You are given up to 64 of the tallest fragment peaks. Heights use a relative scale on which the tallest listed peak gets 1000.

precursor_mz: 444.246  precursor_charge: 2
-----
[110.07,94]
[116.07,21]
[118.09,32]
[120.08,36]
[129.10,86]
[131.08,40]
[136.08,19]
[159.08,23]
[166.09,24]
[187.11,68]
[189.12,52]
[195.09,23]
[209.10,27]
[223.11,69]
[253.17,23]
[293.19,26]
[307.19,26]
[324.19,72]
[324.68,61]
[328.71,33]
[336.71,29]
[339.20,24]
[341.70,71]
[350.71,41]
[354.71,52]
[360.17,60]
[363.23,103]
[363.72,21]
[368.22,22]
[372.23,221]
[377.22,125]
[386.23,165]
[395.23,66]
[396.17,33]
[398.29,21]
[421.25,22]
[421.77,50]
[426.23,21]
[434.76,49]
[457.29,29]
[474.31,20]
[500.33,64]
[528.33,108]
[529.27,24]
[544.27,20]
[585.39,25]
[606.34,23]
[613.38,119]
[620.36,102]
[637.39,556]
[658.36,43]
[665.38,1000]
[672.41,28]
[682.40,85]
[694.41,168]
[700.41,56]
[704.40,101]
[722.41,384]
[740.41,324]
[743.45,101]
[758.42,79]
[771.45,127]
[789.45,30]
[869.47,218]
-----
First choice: RTKAAHGF (0.55) / RKKDHGF (0.40)
Another sequence also explains some of the peaks.
Observed mass: 886.477 Da
Peaks accounted for for the leading candidate: b6 665.38, a6 637.39, b7 722.41, a7 694.41, b5 528.33, b7-H2O 704.40, imm H 110.07, b6-H2O(2+) 324.19, y2 223.11, a5 500.33, b6-NH3(2+) 324.68, y3 360.17, imm F 120.08, b4 457.29, y1 166.09

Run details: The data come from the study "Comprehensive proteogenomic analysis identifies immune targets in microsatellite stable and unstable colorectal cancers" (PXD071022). Derived from Homo sapiens. Conditions of this sample: material: primary tumor tissue (colon); clinical group: colorectal adenocarcinoma; extract: HLA class I peptides (W6/32 immunoprecipitation). No protease was added before measurement. The data come from Orbitrap Ascend.